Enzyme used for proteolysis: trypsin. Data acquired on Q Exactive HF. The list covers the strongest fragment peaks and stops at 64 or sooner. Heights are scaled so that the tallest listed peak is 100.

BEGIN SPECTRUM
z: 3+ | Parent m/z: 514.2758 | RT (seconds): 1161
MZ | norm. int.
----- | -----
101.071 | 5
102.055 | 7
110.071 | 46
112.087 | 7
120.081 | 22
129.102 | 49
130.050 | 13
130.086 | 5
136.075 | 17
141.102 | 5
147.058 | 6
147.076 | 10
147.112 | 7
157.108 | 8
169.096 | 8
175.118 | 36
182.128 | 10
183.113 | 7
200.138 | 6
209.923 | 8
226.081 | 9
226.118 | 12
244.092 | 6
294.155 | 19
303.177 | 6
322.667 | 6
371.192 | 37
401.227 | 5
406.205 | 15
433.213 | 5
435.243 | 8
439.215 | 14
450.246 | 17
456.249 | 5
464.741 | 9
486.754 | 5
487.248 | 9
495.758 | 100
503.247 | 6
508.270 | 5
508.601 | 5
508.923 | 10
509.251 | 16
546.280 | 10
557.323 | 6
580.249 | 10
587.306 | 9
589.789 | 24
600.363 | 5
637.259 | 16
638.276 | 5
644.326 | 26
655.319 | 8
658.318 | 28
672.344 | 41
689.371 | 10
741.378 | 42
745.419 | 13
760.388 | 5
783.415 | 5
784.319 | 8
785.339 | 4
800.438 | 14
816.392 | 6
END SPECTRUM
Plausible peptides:
- RPFVGDKPGHFQR (99%)
PTMs: none; Elemental formula: C70H105N23O17; Matched intensity: 43%; Precursor neutral mass: 1539.806 Da; Residues whose order the peaks leave open: R1-F3, V4-G5
Annotation: 101.071 (immonium Q) | 110.071 (immonium H) | 112.087 (immonium R-NH3) | 120.081 (immonium F) | 157.108 (y1-H2O) | 175.118 (y1) | 294.155 (y4²⁺) | 303.177 (y2) | 322.667 (y5²⁺) | 371.192 (y6²⁺) | 401.227 (b3) | 433.213 (y3-NH3) | 435.243 (y7²⁺) | 450.246 (y3) | 508.270 (precursor-H2O³⁺) | 508.601 (precursor-NH3³⁺) | 557.323 (b5) | 587.306 (y4) | 644.326 (y5) | 655.319 (b6-NH3) | 672.344 (b6) | 741.378 (y6) | 783.415 (b7-NH3) | 800.438 (b7)